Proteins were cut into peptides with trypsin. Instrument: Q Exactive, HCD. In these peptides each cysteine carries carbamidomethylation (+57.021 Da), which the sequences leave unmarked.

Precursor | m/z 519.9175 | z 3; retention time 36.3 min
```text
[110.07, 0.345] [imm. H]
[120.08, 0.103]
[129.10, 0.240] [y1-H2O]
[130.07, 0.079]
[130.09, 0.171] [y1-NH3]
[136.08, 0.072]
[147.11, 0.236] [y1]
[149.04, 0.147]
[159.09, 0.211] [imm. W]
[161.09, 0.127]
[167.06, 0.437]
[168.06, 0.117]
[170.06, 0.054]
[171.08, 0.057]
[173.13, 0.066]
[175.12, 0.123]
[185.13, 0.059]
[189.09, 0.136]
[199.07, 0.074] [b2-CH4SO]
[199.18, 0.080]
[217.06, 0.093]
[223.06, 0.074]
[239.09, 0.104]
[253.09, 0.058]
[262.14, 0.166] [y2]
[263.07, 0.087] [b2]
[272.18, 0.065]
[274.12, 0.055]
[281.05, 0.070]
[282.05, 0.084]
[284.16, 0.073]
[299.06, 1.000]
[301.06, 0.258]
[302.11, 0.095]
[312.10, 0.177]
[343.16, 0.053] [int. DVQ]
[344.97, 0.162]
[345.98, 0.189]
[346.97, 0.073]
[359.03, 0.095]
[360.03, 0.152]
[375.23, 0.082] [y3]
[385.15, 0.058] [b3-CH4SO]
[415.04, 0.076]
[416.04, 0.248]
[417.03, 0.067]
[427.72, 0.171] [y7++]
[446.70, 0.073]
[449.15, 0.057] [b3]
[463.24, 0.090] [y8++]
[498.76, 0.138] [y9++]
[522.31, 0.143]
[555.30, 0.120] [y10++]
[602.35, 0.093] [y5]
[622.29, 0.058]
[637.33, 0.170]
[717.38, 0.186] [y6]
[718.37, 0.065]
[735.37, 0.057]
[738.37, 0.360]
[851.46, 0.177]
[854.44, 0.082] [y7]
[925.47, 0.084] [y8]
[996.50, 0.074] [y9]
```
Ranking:
1. M[Oxidation]DWLAAHDVQLDK - 99%
Modifications: oxidation on M1
Precursor error: +0.9 ppm
Intensity explained: 32%
Bond coverage: 10 of 12
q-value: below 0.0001
Measured neutral mass: 1556.731 Da
Order not shown by the fragments: M1-D2, V9-Q10